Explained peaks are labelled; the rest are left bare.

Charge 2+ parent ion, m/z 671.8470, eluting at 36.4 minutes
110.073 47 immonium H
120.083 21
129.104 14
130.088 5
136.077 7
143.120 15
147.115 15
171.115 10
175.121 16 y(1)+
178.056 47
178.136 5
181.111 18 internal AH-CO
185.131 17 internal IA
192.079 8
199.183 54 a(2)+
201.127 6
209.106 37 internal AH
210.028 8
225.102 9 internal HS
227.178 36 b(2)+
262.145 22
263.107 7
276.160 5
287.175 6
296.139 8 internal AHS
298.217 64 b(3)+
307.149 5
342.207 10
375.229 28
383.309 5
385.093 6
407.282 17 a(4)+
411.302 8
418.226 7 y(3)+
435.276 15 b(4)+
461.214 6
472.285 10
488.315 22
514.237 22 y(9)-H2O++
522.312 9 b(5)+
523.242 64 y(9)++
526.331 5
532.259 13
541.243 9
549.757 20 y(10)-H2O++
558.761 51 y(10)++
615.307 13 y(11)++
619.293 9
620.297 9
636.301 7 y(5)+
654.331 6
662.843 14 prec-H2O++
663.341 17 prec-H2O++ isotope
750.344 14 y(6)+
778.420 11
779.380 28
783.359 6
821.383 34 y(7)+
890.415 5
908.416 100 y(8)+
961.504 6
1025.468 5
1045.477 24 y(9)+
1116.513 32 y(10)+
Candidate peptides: {"LIAHSANSMGWR": 0.99}
Error: +13.6 ppm
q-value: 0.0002

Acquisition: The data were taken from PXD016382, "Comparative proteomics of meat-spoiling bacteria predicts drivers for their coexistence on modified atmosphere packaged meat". Recorded for this sample: material: bacterial cells; medium: meat simulation medium; time: exponential growth phase. The proteins had been digested by trypsin. The instrument in this experiment was Q Exactive HF-X; ions were fragmented by HCD.